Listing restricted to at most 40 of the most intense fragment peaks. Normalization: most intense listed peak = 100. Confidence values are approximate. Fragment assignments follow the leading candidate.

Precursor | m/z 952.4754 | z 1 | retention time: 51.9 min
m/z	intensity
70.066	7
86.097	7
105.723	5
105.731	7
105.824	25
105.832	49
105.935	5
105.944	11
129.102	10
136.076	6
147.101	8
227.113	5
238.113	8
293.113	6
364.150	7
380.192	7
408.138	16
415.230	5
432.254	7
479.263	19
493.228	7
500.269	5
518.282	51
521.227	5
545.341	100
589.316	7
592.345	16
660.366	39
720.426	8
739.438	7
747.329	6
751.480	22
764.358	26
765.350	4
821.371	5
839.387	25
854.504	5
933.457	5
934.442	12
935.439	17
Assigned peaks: 432.254 -> y4, 545.341 -> y5, 660.366 -> y6, 293.113 -> b2, 408.138 -> b3, 521.227 -> b4, 764.358 -> b6, 821.371 -> b7, 415.230 -> y4-NH3, 747.329 -> b6-NH3, 493.228 -> a4, 935.439 -> precursor-NH3, 86.097 -> imm. L/I, 136.076 -> imm. Y
Candidate peptides:
#1 YEDISRGL (prob. 99%)
Precursor error: +2.1 ppm
Explained intensity: 42%
Cleavages seen: 5 of 7
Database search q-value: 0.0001
Protein match: B-cell antigen receptor complex-associated protein alpha chain (CD79A, P11912)
Location: 199-206
Organism: Homo sapiens
Order not shown by the fragments: Y1-E2, S5-R6

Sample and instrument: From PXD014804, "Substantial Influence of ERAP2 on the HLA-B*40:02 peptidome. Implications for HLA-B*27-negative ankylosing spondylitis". In terms of species, the sample is from Homo sapiens. Sample conditions: strain: HMy2.C1R transfected with HLA-B*40:02; material: B lymphoblastoid cells; extract: HLA class I-bound peptides (W6/32 immunoaffinity, acid elution). No protease was used to prepare these peptides. Measured on Q Exactive (HCD).